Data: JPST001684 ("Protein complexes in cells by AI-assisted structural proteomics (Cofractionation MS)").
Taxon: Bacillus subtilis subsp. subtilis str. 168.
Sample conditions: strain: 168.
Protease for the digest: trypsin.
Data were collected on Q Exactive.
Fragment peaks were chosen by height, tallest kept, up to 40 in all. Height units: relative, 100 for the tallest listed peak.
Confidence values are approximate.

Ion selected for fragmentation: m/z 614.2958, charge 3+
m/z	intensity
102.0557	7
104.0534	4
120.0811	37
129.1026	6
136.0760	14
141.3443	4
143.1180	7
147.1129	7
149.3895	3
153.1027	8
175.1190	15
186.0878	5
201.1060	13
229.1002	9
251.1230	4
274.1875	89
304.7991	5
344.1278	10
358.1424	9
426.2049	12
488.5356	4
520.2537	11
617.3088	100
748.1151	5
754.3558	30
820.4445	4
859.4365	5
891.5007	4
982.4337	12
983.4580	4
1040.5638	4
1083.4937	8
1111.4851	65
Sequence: DGYRVYPMEIPMDVR (high)
Precursor mass error: +0.4 ppm
Backbone bonds with an ion: 8 of 14
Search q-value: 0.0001
Order not fixed by the main ion series: D1-Y6, M12-D13
Assignments: y(5) = 617.3088, y(2) = 274.1875, b(9) = 1111.4851, b(6) = 754.3558, y(1) = 175.1190, Y immonium = 136.0760, internal PM-CO = 201.1060, b(8) = 982.4337, b(7)^2 = 426.2049, y(4) = 520.2537, internal PMD = 344.1278, internal PME = 358.1424, internal PM = 229.1002, a(9) = 1083.4937, E immonium = 102.0557, y(7) = 859.4365, M immonium = 104.0534